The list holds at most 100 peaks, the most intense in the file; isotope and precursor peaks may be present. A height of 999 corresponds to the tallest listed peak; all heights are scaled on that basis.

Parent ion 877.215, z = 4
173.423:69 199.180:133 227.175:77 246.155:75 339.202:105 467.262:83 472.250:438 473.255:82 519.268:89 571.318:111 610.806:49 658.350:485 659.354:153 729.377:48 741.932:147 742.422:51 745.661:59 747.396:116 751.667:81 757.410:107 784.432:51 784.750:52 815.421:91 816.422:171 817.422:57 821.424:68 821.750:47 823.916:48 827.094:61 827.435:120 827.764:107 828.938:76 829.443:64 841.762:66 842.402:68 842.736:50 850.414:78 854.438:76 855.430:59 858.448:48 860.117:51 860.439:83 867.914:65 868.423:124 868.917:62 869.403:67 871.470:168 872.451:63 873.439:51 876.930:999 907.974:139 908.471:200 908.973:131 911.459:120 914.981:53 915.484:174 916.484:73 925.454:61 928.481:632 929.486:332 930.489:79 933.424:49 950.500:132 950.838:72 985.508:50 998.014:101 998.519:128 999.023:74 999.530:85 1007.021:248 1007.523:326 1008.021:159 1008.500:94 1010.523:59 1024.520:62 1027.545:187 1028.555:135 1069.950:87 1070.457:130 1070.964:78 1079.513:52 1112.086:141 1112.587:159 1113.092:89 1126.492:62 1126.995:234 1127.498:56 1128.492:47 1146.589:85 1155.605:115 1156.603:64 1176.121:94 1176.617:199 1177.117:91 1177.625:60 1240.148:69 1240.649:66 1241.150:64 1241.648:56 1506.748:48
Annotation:
mz,ion
246.155,y2
472.250,y4
571.318,y5
658.350,y6
757.410,y7
871.470,y8
928.481,y9
1027.545,y10
1155.605,y11
519.268,b5
747.396,b13^2+
828.938,b14^2+
907.974,b16^2+
1007.021,b18^2+
1112.086,b20^2+
1176.121,b21^2+
1240.148,b22^2+
827.094,b22^3+
860.117,b23^3+
854.438,y8-NH3
911.459,y9-NH3
1010.523,y10-NH3
858.448,b8-NH3
998.014,b18-H2O^2+
339.202,internal-PLQ
467.262,internal-PLQQ
473.255,y4 isotope
659.354,y6 isotope
827.435,b22^3+ isotope
827.764,b22^3+ 2nd isotope
829.443,b14^2+ isotope
908.471,b16^2+ isotope
908.973,b16^2+ 2nd isotope
929.486,y9 isotope
930.489,y9 2nd isotope
998.519,b18-H2O^2+ isotope
999.023,b18-H2O^2+ 2nd isotope
999.530,b18-H2O^2+ 3rd isotope
1007.523,b18^2+ isotope
1008.021,b18^2+ 2nd isotope
1028.555,y10 isotope
1112.587,b20^2+ isotope
1113.092,b20^2+ 2nd isotope
1156.603,y11 isotope
1176.617,b21^2+ isotope
1177.117,b21^2+ 2nd isotope
1177.625,b21^2+ 3rd isotope
1240.649,b22^2+ isotope
1241.150,b22^2+ 2nd isotope
1241.648,b22^2+ 3rd isotope
Leading candidate: ANPHVLDKIKVDYYGTPTPLQQVGNVSVPEAR
Est. probability: 50%
Other candidates: ANPHVLDKLKVDYYGTPTPLQQVGNVSVPEAR [50%]
I/L variants: identical fragment masses.
Observed mass: 3504.831 Da

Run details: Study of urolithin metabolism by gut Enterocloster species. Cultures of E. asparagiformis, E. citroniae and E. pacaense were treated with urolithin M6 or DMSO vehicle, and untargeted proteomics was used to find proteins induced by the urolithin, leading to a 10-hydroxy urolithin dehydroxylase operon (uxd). Experimental condition: material: cell lysate; treatment: vehicle (DMSO); time: 4 h. The peptides result from digestion with trypsin. These spectra were measured on Orbitrap Fusion.